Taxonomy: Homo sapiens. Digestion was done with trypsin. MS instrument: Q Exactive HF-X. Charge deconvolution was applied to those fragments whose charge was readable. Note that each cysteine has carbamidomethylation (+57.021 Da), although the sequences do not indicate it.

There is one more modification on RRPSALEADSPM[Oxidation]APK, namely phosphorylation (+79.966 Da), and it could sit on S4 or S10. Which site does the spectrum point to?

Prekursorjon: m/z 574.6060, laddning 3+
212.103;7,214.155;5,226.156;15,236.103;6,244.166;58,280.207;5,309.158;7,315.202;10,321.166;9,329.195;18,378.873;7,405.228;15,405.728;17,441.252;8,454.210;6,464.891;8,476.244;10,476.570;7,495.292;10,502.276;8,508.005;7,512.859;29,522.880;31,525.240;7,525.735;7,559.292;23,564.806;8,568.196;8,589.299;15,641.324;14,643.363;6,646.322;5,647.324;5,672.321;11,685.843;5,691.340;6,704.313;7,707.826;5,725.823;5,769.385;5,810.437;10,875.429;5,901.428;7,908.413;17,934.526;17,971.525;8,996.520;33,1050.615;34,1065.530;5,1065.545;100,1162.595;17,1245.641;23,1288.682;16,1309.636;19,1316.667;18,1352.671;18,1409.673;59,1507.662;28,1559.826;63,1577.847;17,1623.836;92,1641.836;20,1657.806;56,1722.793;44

The ion evidence from b7^2 at 405.728, b8^2 at 441.252 and b9 at 996.520 matches a modified S10 and not a modification on S4. The peptide is RRPSALEADS[Phospho]PM[Oxidation]APK; the site is S10.

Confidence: almost certain
Peaks accounted for: y2-H2O (226.156); y2 (244.166); y3 (315.202); b7^2 (405.728); b8^2 (441.252); y5-CH4SO (495.292); y5 (559.292); b12^2 (704.313); b9 (996.520); b10-H3PO4 (1065.545); b11-H3PO4 (1162.595); b12-H3PO4 (1309.636)